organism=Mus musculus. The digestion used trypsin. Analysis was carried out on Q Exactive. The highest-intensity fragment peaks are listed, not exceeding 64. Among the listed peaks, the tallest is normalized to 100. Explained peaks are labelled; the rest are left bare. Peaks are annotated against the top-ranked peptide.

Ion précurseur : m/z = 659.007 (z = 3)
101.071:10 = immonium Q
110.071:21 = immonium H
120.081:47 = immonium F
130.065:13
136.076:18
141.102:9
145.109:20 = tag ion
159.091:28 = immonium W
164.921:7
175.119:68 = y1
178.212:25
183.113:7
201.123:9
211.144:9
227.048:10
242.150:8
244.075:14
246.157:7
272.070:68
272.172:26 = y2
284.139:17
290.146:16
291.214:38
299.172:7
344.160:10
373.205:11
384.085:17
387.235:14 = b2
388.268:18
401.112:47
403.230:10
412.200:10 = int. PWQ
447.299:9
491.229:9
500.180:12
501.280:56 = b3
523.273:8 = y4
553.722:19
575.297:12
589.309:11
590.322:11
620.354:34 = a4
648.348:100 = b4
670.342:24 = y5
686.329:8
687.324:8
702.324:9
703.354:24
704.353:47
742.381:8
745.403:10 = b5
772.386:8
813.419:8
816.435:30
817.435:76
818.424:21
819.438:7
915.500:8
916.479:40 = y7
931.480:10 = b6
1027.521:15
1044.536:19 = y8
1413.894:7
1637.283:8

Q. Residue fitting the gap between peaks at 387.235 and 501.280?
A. Delta = 114.045; match: asparagine (N) (residue mass 114.043).

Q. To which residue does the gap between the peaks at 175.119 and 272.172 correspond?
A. Gap 97.053: proline (P), residue mass 97.053.

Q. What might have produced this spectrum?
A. [iTRAQ4plex]-IENFPWQVFFNHPR
Estimated probability: 99%

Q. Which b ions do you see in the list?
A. b2, b3, b4, b5 and b6.

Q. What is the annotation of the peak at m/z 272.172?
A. Ion: y2. m/z: 272.172. Corresponds to the last 2 residues (PR), charge 1+.